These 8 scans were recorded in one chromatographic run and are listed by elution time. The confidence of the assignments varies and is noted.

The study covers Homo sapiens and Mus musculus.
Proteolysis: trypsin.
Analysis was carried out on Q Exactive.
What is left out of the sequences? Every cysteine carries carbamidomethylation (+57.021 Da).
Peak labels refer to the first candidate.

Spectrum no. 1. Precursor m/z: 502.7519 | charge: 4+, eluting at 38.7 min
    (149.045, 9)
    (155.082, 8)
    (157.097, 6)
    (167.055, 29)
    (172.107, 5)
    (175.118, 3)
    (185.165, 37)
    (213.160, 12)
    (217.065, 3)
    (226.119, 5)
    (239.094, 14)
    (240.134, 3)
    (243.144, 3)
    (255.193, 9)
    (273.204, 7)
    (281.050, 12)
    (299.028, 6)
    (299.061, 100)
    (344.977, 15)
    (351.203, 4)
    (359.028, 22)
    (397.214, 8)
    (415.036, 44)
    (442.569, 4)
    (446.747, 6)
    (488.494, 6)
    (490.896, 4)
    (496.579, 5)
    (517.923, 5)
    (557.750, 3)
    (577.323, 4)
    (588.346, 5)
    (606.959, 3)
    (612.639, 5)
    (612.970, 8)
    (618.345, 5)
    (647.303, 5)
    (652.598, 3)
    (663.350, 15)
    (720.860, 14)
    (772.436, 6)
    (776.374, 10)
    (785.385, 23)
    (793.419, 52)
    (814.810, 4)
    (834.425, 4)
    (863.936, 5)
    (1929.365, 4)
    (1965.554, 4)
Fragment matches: 175.118 [y1 +R], 588.346 [y5], 772.436 [y7 +PS], 577.323 [y10 2+ +RPQ], 663.350 [y12 2+ +GD], 442.569 [y12 3+], 720.860 [y13 2+ +D], 785.385 [y14 2+ +E], 488.494 [y18 4+], 155.082 [b2 +GP], 776.374 [y14-H2O 2+]
Putative peptide: GPQGVEDGDRPQPSSKTPR, 90%
Formula: C82H134N28O31
Bond coverage: 9 of 18
Measured neutral mass: 2006.978 Da

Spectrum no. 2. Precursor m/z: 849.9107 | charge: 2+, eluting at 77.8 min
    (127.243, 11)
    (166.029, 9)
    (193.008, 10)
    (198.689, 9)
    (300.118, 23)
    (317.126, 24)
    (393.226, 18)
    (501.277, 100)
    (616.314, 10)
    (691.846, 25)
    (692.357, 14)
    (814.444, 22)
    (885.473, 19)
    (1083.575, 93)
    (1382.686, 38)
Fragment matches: 501.277 [y4], 814.444 [y7 +VVD], 885.473 [y8 +A], 1083.575 [y10 +PT], 1382.686 [y13 +PSD], 691.846 [y13 2+], 317.126 [b3 +MGQ], 300.118 [int. PSD]
Putative peptide: MGQPSDPTAVVDPQTR, 90%
Formula: C70H115N21O26S
Bond coverage: 5 of 15
Measured neutral mass: 1697.807 Da

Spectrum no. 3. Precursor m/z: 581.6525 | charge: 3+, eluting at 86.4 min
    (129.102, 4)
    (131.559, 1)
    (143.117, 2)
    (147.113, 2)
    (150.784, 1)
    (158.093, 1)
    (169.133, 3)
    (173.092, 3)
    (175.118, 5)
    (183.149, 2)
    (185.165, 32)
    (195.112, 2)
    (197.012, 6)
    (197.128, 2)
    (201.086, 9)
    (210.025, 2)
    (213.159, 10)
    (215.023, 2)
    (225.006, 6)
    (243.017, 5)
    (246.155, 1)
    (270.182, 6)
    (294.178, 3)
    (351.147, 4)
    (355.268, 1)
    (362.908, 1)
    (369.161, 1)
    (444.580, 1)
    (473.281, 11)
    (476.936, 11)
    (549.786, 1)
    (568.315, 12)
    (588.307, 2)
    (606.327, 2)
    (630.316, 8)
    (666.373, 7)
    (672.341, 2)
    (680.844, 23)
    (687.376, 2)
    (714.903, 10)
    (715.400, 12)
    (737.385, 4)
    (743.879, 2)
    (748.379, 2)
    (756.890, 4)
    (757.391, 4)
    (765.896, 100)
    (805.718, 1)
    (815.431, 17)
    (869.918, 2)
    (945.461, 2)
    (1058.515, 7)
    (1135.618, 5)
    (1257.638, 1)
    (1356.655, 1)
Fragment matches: 175.118 [y1 +R], 246.155 [y2 +A], 473.281 [y4 +QV], 588.307 [y5 +D], 687.376 [y6 +V], 945.461 [y8 +EE], 630.316 [y11 2+ +GTR], 680.844 [y12 2+ +T], 737.385 [y13 2+ +L], 765.896 [y14 2+ +G], 815.431 [y15 2+ +V], 213.159 [b2 +LV], 270.182 [b3 +G], 158.093 [y1-NH3], 756.890 [y14-H2O 2+], 185.165 [a2], 757.391 [y14-H2O 2+ M+1]
Putative peptide: LVGLTGTREEVDQVAR, 99%
Formula: C73H127N23O26
Bond coverage: 11 of 15
Measured neutral mass: 1741.936 Da

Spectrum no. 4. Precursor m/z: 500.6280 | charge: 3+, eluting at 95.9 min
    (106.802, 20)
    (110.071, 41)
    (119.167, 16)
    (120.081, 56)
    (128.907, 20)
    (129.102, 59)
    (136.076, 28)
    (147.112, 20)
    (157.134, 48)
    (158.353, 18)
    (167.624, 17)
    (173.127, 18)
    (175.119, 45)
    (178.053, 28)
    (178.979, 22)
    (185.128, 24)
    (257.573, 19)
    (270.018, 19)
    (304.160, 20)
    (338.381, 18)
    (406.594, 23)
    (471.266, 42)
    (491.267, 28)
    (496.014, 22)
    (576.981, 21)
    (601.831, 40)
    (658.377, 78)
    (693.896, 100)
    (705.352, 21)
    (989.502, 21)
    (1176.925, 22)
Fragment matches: 175.119 [y1 +R], 471.266 [y4 +PQA], 601.831 [y10 2+], 658.377 [y11 2+ +I], 693.896 [y12 2+ +A], 185.128 [b2 +LA], 157.134 [a2], 136.076 [Y immonium]
Putative peptide: LAIAERYLVPQAR, 90%
Formula: C68H114N20O18
Bond coverage: 5 of 12
Measured neutral mass: 1498.862 Da

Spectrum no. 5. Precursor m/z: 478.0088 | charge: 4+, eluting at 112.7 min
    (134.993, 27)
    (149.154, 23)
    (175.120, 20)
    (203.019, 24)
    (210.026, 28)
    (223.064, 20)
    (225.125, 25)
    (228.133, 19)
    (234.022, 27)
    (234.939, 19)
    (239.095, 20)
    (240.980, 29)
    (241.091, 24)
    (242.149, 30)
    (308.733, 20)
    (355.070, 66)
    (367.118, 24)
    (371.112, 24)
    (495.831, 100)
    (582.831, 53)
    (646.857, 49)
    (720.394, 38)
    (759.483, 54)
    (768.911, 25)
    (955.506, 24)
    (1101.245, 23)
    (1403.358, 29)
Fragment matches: 175.120 [y1 +R], 582.831 [y10 2+], 646.857 [y11 2+ +Q], 720.394 [y12 2+ +F], 768.911 [y13 2+ +P], 242.149 [b2 +LQ], 225.125 [b2-NH3]
Putative peptide: LQMPFQSGEFKALTRR, 90%
Formula: C85H137N25O23S
Bond coverage: 6 of 15
Measured neutral mass: 1908.006 Da

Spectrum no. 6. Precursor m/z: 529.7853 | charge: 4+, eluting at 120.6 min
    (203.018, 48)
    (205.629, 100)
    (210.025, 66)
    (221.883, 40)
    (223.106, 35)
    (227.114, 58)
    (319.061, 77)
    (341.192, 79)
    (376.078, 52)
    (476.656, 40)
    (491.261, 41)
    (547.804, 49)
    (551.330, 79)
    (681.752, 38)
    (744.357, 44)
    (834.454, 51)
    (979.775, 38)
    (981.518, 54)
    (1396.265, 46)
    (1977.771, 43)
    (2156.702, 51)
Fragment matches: 834.454 [y7], 981.518 [y8 +F], 491.261 [y8 2+], 547.804 [y9 2+ +L], 341.192 [b3 +SRP], 551.330 [b5 +PL], 227.114 [b2-NH3]
Putative peptide: SRPPLQDDLLFFEKAPSR, 90%
Formula: C96H150N26O28
Bond coverage: 5 of 17
Measured neutral mass: 2115.112 Da

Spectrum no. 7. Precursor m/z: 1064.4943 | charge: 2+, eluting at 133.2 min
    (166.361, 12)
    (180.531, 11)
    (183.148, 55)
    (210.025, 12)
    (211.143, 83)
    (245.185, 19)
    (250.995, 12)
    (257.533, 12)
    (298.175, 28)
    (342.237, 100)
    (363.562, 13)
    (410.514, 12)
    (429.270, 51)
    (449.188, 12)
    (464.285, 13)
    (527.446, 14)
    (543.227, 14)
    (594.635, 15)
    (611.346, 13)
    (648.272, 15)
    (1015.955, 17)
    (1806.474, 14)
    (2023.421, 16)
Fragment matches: 245.185 [y2 +LL], 342.237 [y3 +P], 429.270 [y4 +S], 648.272 [b7], 543.227 [b6-H2O], 298.175 [int. LSP]
Putative peptide: AGMATESPSDSPEDGPGLSPLL, 60%
Measured neutral mass: 2126.974 Da

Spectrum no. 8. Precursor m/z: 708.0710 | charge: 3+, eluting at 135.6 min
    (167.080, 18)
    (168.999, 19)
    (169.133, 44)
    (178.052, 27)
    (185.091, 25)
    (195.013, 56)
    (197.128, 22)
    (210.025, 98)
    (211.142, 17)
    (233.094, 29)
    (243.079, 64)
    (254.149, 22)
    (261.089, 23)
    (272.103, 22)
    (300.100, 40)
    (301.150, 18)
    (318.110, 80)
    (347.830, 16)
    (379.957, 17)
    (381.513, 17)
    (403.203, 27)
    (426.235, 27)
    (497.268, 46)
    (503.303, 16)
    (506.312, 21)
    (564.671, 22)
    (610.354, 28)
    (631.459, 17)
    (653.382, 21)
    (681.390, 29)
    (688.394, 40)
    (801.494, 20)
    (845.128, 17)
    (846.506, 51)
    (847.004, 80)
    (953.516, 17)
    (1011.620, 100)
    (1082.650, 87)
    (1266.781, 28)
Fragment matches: 688.394 [y7], 801.494 [y8 +I], 1011.620 [y10 +PI], 506.312 [y10 2+], 1082.650 [y11 +A], 1266.781 [y13 +AI], 846.506 [y18 2+], 261.089 [b2 +EM], 318.110 [b3 +G], 301.150 [y3-H2O], 243.079 [b2-H2O], 300.100 [b3-H2O], 233.094 [a2], 169.133 [int. PV-CO], 197.128 [int. PV], 211.142 [int. LP], 254.149 [int. PVG], 426.235 [int. PVGTA], 497.268 [int. PVGTAA], 847.004 [y18 2+ M+1]
Putative peptide: EMGLPVGTAAIAPIIAAVKDGK, 90%
Formula: C95H164N24O28S
Bond coverage: 8 of 21
Measured neutral mass: 2121.191 Da